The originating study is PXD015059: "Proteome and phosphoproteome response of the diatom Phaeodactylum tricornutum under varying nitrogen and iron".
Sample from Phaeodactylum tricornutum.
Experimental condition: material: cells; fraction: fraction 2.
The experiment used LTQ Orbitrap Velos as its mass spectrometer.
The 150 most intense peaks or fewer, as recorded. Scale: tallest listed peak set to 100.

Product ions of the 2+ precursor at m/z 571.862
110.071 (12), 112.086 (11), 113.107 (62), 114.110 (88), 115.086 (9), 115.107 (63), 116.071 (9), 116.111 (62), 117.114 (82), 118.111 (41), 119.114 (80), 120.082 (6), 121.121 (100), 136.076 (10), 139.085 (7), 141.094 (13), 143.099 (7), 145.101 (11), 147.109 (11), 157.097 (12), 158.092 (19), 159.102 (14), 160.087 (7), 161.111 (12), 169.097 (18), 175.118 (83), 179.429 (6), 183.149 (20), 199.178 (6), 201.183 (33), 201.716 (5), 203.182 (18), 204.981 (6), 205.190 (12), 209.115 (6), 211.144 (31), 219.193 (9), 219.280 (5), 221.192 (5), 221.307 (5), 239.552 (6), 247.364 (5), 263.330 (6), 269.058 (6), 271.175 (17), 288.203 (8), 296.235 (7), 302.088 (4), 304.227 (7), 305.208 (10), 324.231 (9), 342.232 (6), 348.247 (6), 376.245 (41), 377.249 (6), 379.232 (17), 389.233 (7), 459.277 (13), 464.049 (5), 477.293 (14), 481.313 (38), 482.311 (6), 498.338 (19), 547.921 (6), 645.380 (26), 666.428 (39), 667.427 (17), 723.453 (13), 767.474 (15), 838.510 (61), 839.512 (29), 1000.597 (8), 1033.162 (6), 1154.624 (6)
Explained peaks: 112.086 = immonium R-17 | 113.107 = reporter ion | 114.110 = reporter ion | 115.107 = reporter ion | 116.111 = reporter ion | 117.114 = reporter ion | 118.111 = reporter ion | 119.114 = reporter ion | 121.121 = reporter ion | 158.092 = y1-17 | 175.118 = y1 | 271.175 = y2-17 | 288.203 = y2 | 305.208 = cleaved tag | 324.231 = int PLI | 348.247 = a1 | 376.245 = b1 | 377.249 = b1 isotope | 379.232 = int PAPL | 459.277 = b2-18 | 477.293 = b2 | 481.313 = y4-17 | 482.311 = y4-17 isotope | 498.338 = y4 | 645.380 = b4 | 666.428 = y6 | 667.427 = y6 isotope | 767.474 = y7
Sequence: (itraq8)-ATPAPLIR
Match confidence: 99%
Runners-up: none close
Mods: an iTRAQ 8-plex tag on the N-terminus
Explained intensity: 66%
Bond coverage: 5 of 7
Measured neutral mass: 1141.709 Da